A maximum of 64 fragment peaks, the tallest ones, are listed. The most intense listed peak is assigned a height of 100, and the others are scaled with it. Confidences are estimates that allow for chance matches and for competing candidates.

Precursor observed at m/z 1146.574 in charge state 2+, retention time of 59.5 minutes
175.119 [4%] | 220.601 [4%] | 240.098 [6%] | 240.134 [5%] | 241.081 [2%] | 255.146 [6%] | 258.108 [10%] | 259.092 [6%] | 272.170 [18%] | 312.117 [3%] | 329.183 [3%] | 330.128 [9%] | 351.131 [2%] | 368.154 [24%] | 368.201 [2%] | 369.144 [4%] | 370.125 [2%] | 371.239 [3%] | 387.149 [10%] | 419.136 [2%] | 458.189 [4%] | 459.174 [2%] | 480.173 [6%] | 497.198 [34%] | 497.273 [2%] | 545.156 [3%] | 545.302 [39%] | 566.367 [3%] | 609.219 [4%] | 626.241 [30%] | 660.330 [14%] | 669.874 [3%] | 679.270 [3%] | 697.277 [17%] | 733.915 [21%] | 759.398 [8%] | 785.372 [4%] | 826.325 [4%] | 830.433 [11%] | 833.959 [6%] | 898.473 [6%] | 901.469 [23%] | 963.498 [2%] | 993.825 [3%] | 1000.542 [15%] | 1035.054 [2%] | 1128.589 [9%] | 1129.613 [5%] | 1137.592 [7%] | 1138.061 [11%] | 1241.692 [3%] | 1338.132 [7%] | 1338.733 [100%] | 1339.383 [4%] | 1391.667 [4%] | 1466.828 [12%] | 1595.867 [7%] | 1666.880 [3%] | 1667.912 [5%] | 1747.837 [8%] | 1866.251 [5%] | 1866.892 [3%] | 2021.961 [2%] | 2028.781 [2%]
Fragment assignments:
y1: 175.119
b2: 240.098
int EE-H2O: 241.081
y2-NH3: 255.146
int QE: 258.108
int EE: 259.092
y2: 272.170
int EEA-H2O: 312.117
int AEK: 329.183
int EEA: 330.128
b3-NH3: 351.131
b3: 368.154
y3: 371.239
int QEE: 387.149
int QEEA: 458.189
int EEAE: 459.174
b4-NH3: 480.173
b4: 497.198
y5: 545.302
b5-NH3: 609.219
b5: 626.241
y6: 660.330
y13^2: 669.874
b6-H2O: 679.270
b6: 697.277
y14^2: 733.915
y7: 759.398
b7: 826.325
y8: 830.433
y16^2: 833.959
y17^2: 898.473
y9: 901.469
y10: 1000.542
y11: 1128.589
parent-NH3^2: 1138.061
y12: 1241.692
y13: 1338.733
b12: 1391.667
y14: 1466.828
y15: 1595.867
b16: 1747.837
Candidates, best first:
- [-17.0265]-QQQEEAEKPLQVAAVDSSVPR 99%
Modifications: cyclisation to pyroglutamate on the N-terminus | Molecular formula: C97H158N28O36 | Theoretical neutral mass: 2291.1394 Da | Cleavages seen: 18 of 20 | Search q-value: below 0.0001 | Observed mass: 2291.133 Da

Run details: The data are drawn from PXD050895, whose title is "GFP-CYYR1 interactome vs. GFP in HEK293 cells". The sample was sourced from Homo sapiens. Sample details: strain: HEK293; material: cell lysate; extract: GFP-Trap affinity pull-down. Enzyme used for proteolysis: trypsin. Acquisition details: instrument Q Exactive HF-X, fragmentation HCD.